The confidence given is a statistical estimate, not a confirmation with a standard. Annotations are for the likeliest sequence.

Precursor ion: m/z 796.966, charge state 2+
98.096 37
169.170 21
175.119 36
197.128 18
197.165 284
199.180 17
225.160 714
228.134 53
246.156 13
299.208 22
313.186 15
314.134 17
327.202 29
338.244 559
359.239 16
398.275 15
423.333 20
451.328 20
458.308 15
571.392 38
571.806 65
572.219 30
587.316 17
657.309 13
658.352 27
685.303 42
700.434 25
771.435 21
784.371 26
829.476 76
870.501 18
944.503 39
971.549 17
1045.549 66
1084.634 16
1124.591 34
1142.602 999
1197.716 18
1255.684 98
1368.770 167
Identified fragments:
98.096 → a_1
175.119 → y_1
197.165 → a_2
225.160 → b_2
246.156 → y_2
314.134 → internal-PTD
338.244 → b_3
359.239 → y_3
423.333 → a_4
451.328 → b_4
458.308 → y_4
571.392 → y_5
571.806 → y_10^2
572.219 → internal-PTDEE
685.303 → internal-PTDEEI
700.434 → y_6
829.476 → y_7
944.503 → y_8
1045.549 → y_9
1124.591 → y_10-H2O
1142.602 → y_10
1255.684 → y_11
1368.770 → y_12
Peptide: [Delta:H(2)C(2)]-VVLIPTDEEIVIAR (probable)
Matched intensity: 90% | Bond coverage: 12 of 13 | Species: Prevotella intermedia | Stretches of unproven order: V1-V2

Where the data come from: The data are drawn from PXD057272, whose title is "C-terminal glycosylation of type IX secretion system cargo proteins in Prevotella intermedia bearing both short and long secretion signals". The origin of the sample is Prevotella intermedia ATCC 25611 = DSM 20706. The sample: strain: ATCC 25611; medium: brain-heart infusion and tryptic soy broth with hemin, vitamin K and cysteine; time: 24 h growth. Proteolytic enzyme: trypsin. Recorded on Orbitrap Fusion Lumos.